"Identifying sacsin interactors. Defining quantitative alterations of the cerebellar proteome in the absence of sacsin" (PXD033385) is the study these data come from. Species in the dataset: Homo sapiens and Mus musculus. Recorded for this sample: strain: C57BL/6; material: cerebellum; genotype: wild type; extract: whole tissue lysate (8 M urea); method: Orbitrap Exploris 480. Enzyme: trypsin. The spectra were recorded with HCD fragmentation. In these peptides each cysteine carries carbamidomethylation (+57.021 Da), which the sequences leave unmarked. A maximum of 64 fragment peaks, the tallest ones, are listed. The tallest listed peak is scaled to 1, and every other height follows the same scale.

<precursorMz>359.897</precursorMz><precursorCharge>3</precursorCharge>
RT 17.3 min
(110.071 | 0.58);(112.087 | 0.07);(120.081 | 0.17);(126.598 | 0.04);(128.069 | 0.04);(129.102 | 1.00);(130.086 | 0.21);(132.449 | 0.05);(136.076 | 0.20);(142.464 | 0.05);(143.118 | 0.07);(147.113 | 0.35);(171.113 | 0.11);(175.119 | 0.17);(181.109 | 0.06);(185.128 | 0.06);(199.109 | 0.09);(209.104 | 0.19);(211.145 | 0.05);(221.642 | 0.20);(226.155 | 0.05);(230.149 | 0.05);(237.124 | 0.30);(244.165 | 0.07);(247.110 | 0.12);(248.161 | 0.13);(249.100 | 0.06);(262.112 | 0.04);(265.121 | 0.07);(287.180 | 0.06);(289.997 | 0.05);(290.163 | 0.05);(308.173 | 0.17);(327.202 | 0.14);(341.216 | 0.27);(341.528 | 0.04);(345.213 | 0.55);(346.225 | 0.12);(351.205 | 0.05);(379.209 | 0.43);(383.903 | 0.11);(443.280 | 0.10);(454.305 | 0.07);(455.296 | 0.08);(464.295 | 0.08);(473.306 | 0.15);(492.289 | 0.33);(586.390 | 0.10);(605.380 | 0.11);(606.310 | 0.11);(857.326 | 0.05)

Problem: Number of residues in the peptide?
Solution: It has 10 residues.

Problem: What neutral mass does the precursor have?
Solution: 1076.669 Da, calculated as (m/z − 1.00728) × 3.

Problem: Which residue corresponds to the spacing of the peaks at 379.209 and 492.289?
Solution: The gap is 113.080, which matches leucine or isoleucine (L/I), residue mass 113.084.

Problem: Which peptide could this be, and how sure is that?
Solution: HAVALLKPTK
Reliability: 0.99

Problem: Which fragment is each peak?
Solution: 147.113 (y1), 248.161 (y2), 345.213 (y3), 473.306 (y4), 586.390 (y5), 209.104 (b2), 308.173 (b3), 379.209 (b4), 492.289 (b5), 605.380 (b6), 129.102 (y1-H2O), 130.086 (y1-NH3), 230.149 (y2-H2O), 327.202 (y3-H2O), 455.296 (y4-H2O), 290.163 (b3-H2O), 181.109 (a2), 464.295 (a5), 143.118 (internal AV-CO), 171.113 (internal AV), 185.128 (internal AL), 199.109 (internal PT), 226.155 (internal KP), 110.071 (imm(H))

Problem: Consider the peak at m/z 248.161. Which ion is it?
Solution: What appears at m/z 248.161 is y2, namely the last 2 residues (TK), charge 1+.